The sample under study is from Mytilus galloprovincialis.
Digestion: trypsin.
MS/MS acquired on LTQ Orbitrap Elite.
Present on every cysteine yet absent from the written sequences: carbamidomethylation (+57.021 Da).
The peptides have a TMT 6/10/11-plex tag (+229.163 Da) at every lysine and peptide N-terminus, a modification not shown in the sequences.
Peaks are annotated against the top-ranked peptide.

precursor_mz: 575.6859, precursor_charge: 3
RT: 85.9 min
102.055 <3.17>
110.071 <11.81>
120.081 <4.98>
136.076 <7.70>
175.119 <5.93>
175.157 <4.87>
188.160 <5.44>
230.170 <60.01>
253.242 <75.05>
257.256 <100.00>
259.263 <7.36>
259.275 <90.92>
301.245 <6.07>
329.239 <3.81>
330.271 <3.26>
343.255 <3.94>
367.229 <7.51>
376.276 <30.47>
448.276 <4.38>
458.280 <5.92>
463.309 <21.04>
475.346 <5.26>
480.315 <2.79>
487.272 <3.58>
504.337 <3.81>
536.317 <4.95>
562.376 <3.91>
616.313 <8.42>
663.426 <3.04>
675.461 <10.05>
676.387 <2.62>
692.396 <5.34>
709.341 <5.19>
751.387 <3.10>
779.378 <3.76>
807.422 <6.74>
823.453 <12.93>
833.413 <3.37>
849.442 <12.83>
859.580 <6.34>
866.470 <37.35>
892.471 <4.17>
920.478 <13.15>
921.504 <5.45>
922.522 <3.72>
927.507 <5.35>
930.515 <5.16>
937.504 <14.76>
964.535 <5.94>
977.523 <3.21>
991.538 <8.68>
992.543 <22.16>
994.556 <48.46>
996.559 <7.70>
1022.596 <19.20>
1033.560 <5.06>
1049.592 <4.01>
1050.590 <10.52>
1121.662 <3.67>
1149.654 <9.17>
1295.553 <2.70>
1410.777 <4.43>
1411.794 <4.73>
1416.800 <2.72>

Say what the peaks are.
376.276 -> y(1) +K | 463.309 -> y(2) +S | 675.461 -> y(4) +VL | 859.580 -> y(6) +AI | 367.229 -> b(1) +H | 480.315 -> b(2) +L | 866.470 -> b(5) +RDD | 937.504 -> b(6) +A | 1050.590 -> b(7) +I | 1149.654 -> b(8) +V | 536.317 -> y(8)-H2O^2+ | 849.442 -> b(5)-NH3 | 920.478 -> b(6)-NH3 | 1033.560 -> b(7)-NH3 | 1022.596 -> a(7) | 1121.662 -> a(8) | 110.071 -> imm H | 230.170 -> cleaved tag

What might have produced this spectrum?
HLRDDAIVLSK (0.99)

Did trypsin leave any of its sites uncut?
missed=1; after R3.